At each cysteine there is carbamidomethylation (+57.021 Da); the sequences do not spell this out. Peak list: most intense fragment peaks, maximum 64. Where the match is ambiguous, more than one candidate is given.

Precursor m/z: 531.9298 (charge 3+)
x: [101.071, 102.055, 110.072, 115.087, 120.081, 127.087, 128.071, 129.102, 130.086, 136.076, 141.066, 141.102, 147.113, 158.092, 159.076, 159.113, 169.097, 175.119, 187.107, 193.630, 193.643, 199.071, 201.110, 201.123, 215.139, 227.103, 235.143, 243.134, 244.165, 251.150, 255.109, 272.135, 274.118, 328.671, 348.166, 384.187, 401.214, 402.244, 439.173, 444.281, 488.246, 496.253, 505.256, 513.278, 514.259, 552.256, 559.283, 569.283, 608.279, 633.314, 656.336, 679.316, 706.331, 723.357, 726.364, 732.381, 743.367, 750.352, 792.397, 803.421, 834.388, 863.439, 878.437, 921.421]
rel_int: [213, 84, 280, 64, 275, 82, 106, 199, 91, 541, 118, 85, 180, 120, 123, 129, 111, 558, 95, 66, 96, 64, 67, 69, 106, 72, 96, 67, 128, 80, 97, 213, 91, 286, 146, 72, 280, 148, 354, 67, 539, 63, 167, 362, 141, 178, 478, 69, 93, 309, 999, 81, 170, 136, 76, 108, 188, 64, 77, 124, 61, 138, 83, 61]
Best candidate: DWHLK[Carbamyl]QSPASPER (70%) or [Carbamyl]-DWHLKQSPASPER (30%)
From protein: Keratin, type I cytoskeletal 13 (KRT13, P13646) | Protein's organism: Homo sapiens | Neutral mass: 1592.768 Da
Fragment annotation, taking the likeliest candidate:
imm. Q 101.07
imm. E 102.06
imm. H 110.07
internal-AS-H2O 141.07
internal-PA-CO 141.10
y1-NH3 158.09
internal-AS 159.08
internal-PA 169.10
y1 175.12
y3 2+ 201.11
internal-PE 227.10
internal-HL 251.15
a2 274.12
y6 2+ 328.67
y3-NH3 384.19
y3 401.21
b3 439.17
y4 488.25
b4 552.26
y5 559.28
y6 656.34
b5-NH3 706.33
b5 723.36
y7 743.37
b6-NH3 834.39
b7-NH3 921.42

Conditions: The specimen is from Homo sapiens. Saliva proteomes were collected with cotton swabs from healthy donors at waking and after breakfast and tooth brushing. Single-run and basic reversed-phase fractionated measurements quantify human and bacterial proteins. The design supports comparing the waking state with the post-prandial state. Recorded for this sample: material: saliva; clinical group: healthy; fraction: 6. The enzyme used for digestion was trypsin. Note that fragmentation was by HCD.